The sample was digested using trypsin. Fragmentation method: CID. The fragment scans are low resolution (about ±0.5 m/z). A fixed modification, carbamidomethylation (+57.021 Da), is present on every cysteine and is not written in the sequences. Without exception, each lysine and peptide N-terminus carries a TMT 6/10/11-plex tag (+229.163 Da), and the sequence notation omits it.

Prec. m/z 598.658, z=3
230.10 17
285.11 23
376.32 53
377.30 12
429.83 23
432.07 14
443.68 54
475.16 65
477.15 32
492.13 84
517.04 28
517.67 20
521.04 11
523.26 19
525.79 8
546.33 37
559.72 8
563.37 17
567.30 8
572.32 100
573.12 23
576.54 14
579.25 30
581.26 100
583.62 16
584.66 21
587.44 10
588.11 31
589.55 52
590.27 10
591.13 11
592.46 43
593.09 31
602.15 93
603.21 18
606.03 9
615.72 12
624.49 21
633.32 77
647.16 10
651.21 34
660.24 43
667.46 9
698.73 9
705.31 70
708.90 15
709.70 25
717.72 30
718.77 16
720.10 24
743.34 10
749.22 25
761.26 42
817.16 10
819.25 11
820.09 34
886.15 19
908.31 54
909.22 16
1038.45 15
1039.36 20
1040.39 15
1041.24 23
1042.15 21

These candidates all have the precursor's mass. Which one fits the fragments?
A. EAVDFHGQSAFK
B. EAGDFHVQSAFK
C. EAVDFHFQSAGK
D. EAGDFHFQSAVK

D.

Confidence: 99%
Fragment assignments:
mz,ion
376.32,y1
377.30,y1 iso1
443.68,b6++
475.16,y2
517.04,b7++
523.26,y7++
546.33,y3
572.32,b8-H2O++
581.26,b8++
592.46,precursor-H2O+++
602.15,b4
603.21,b4 iso1
633.32,y4
660.24,b10++
743.34,y5-H2O
749.22,b5
761.26,y5
886.15,b6
908.31,y6
909.22,y6 iso1